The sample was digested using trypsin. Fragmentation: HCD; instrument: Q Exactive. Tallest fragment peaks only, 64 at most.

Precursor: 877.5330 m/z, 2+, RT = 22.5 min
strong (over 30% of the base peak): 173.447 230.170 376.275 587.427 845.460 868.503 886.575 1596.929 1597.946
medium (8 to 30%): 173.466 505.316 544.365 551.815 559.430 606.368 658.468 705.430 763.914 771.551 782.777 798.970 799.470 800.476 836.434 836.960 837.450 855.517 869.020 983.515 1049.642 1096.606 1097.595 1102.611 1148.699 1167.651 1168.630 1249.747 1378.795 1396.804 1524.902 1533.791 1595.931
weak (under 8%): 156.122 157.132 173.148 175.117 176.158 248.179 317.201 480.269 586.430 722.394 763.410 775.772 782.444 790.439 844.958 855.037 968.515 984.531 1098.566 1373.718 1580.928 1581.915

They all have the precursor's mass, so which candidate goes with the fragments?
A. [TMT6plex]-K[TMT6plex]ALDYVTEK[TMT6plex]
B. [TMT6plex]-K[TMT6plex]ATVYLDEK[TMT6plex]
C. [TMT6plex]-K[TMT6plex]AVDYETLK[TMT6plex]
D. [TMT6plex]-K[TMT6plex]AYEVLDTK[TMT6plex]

Selected: A, [TMT6plex]-K[TMT6plex]ALDYVTEK[TMT6plex]. The number of matched b and y ions is 16 for A, 8 for B, 6 for C and 8 for D.

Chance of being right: 0.99
Fragment annotation: y1 at 376.275 | y2 at 505.316 | y3 at 606.368 | y4 at 705.430 | y5 at 868.503 | y6 at 983.515 | y7 at 1096.606 | y8 at 1167.651 | b1 at 587.427 | b2 at 658.468 | b3 at 771.551 | b4 at 886.575 | b5 at 1049.642 | b6 at 1148.699 | b7 at 1249.747 | b8 at 1378.795 | a1 at 559.430 | prec-NH3++ at 869.020 | tag ion at 230.170